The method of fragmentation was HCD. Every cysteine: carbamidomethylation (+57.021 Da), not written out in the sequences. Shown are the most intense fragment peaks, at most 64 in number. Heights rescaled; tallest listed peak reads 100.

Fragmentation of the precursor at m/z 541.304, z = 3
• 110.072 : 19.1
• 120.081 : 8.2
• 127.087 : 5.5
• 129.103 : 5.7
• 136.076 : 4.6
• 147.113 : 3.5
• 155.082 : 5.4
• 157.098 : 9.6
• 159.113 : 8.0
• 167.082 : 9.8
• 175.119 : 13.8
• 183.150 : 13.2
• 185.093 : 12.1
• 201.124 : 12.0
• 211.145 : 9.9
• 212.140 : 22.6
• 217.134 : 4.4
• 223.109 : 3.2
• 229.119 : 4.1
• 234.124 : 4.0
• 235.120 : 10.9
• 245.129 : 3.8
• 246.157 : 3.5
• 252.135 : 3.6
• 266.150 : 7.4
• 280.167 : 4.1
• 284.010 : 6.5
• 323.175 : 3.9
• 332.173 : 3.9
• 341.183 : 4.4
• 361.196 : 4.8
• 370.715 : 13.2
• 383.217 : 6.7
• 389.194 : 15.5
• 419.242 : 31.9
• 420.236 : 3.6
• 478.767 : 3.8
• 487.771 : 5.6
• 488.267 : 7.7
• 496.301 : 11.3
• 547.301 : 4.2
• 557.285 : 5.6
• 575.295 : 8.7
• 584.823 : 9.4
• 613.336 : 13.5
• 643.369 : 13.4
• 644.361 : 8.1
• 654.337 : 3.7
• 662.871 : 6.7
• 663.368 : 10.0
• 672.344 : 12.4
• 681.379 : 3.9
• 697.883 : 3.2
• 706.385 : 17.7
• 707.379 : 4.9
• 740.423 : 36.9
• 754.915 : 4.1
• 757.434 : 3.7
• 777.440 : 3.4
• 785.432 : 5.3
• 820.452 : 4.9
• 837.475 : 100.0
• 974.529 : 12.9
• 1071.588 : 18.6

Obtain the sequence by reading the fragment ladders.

The neutral mass calculated from the precursor m/z 541.304 and charge 3+ is 1620.890 Da.

y ladder, starting at 19.018 for water plus a proton, read from the C-terminus:
y1 175.119: +156.101 = R
y2 246.157: +71.038 = A
y3 383.217: +137.060 = H
y4 496.301: +113.084 = L/I
y5 643.369: +147.068 = F
y6 740.423: +97.054 = P
y7 837.475: +97.052 = P
y8 974.529: +137.054 = H
y9 1071.588: +97.059 = P
Remaining mass between the last y ion and MH+: 550.31 = a gap, not read here

b ladder (N-terminus first), start = proton (1.007):
b2 211.145: +210.138 = a gap, perhaps L/I + P
b 785.432: +574.287 = a gap, not read here

From b 211.145, y 1071.588 and the neutral mass: 340.17 = a gap, not read here

These singly charged ions give only part of the sequence: {210.138}{340.17}PHPPFLHAR. L stands for leucine or isoleucine, which have the same mass.

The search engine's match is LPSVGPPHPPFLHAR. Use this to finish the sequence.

210.138 = LP (calculated 210.137)
340.17 = SVGP (calculated 340.175)
The peptide's calculated mass is 1620.889 Da.

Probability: 0.99
Assigned peaks:
110.072: immonium H
120.081: immonium F
127.087: internal-GP-CO
129.103: internal-VG-CO
155.082: internal-GP
157.098: internal-VG
167.082: internal-PS-H2O
175.119: y(1)
183.150: a(2)
185.093: internal-PS
211.145: b(2)
217.134: internal-PF-CO
235.120: internal-PH
245.129: internal-PF
246.157: y(2)
252.135: internal-GPP
280.167: b(3)-H2O
332.173: internal-PPH
341.183: internal-PSVG
370.715: y(6)++
383.217: y(3)
389.194: internal-GPPH
419.242: y(7)++
487.771: y(8)++
496.301: y(4)
584.823: y(10)++
613.336: y(11)++
643.369: y(5)
662.871: y(12)++
663.368: internal-PPFLHA
706.385: y(13)++
740.423: y(6)
754.915: y(14)++
757.434: a(8)
785.432: b(8)
820.452: y(7)-NH3
837.475: y(7)
974.529: y(8)
1071.588: y(9)